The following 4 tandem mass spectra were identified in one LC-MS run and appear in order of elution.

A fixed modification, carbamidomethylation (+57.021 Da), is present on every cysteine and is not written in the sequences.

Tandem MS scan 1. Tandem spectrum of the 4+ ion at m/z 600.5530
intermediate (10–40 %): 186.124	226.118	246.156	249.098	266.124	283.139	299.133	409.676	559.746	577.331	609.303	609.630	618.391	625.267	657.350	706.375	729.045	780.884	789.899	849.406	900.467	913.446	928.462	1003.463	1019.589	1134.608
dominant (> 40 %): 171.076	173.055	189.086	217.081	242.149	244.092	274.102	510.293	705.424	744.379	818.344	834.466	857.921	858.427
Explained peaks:
* 618.39 = y5+
* 705.42 = y6+ +S
* 834.47 = y7+ +E
* 1019.59 = y9+ +GK
* 510.29 = y9++
* 1134.61 = y10+ +D
* 857.92 = y14++
* 217.08 = b2+ +TD
* 274.10 = b3+ +G
* 780.88 = y13-NH3++
* 849.41 = y14-NH3++
* 913.45 = y15-NH3++
* 189.09 = a2+
* 173.06 = int DG
* 186.12 = int GK
* 242.15 = int GAL
* 244.09 = int DGA
* 266.12 = int QH
* 858.43 = y14++ iso1
Top candidate: TDGALVQHQEWDGKESTITRK
Reliability: good
Could also be: nothing close

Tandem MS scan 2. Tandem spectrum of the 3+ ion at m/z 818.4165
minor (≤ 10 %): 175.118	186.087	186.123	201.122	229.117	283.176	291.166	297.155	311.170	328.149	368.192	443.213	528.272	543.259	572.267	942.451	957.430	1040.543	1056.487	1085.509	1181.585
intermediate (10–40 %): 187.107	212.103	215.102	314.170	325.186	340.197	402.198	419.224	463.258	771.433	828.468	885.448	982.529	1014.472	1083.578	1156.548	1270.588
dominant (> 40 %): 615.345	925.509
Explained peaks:
* 291.17 = y3+ +GSK
* 419.22 = y4+ +Q
* 615.35 = y6+ +PV
* 771.43 = y8+ +GV
* 925.51 = y10+ +PG
* 463.26 = y10++
* 982.53 = y11+ +G
* 1083.58 = y12+ +T
* 215.10 = b2+ +DV
* 314.17 = b3+ +V
* 443.21 = b4+ +E
* 1014.47 = b10+
* 1085.51 = b11+ +A
* 543.26 = b11++
* 1156.55 = b12+ +A
* 1270.59 = b13+ +N
* 402.20 = y4-NH3+
* 187.11 = a2+
* 186.09 = int AN
* 186.12 = int KG
* 201.12 = int VT
* 212.10 = int GPG
* 229.12 = int VE
* 311.17 = int PGGV
* 325.19 = int PVQ
Top candidate: DVVEGEKGAEAANVTGPGGVPVQGSK at M+1
Reliability: good
Could also be: nothing close

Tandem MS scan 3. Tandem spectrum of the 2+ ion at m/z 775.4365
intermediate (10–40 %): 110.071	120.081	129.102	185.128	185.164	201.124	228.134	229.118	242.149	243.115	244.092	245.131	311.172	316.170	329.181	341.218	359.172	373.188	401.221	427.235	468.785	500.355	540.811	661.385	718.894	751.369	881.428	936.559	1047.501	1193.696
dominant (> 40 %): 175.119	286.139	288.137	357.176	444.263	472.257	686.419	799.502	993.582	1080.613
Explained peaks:
* 175.12 = y1+ +R
* 500.36 = y4+ +VLI
* 686.42 = y6+ +GE
* 799.50 = y7+ +L
* 936.56 = y8+ +H
* 468.79 = y8++
* 993.58 = y9+ +G
* 1080.61 = y10+ +S
* 540.81 = y10++
* 1193.70 = y11+ +L
* 661.39 = y13++ +GA
* 718.89 = y14++ +D
* 229.12 = b2+ +ID
* 286.14 = b3+ +G
* 357.18 = b4+ +A
* 751.37 = b8+
* 201.12 = a2+
* 329.18 = a4+
* 185.13 = int AL
* 242.15 = int GAL
* 244.09 = int DGA
* 110.07 = H immonium
Top candidate: IDGALSGHLGEVLIR
Reliability: firm
Could also be: nothing close

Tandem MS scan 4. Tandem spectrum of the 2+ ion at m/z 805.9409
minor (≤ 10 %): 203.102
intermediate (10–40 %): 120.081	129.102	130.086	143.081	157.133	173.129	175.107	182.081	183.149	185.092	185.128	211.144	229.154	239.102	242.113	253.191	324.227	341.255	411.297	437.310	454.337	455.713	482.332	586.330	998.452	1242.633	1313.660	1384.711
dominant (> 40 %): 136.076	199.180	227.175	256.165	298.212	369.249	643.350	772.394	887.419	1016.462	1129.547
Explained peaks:
* 229.15 = y2+ +PL
* 586.33 = y6+
* 643.35 = y7+ +G
* 772.39 = y8+ +E
* 887.42 = y9+ +D
* 1016.46 = y10+ +E
* 1129.55 = y11+ +L
* 1242.63 = y12+ +L
* 1313.66 = y13+ +A
* 1384.71 = y14+ +A
* 227.18 = b2+ +LL
* 298.21 = b3+ +A
* 369.25 = b4+ +A
* 482.33 = b5+ +L
* 211.14 = y2-H2O+
* 998.45 = y10-H2O+
* 199.18 = a2+
* 341.26 = a4+
* 454.34 = a5+
* 143.08 = int AA
* 157.13 = int LA-CO
* 185.13 = int LA
* 256.17 = int LAA
Top candidate: LLAALLEDEGGSGRPL
Reliability: firm
Could also be: nothing close

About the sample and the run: The sample under study is from Homo sapiens. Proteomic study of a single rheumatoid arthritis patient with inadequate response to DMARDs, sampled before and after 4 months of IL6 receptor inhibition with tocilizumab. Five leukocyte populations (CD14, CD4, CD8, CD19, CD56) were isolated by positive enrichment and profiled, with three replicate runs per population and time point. Recorded for this sample: clinical group: rheumatoid arthritis; material: CD14+ monocytes; treatment: tocilizumab; time: 4 months; method: LC-MS/MS Q Exactive. Which fragmentation method? HCD.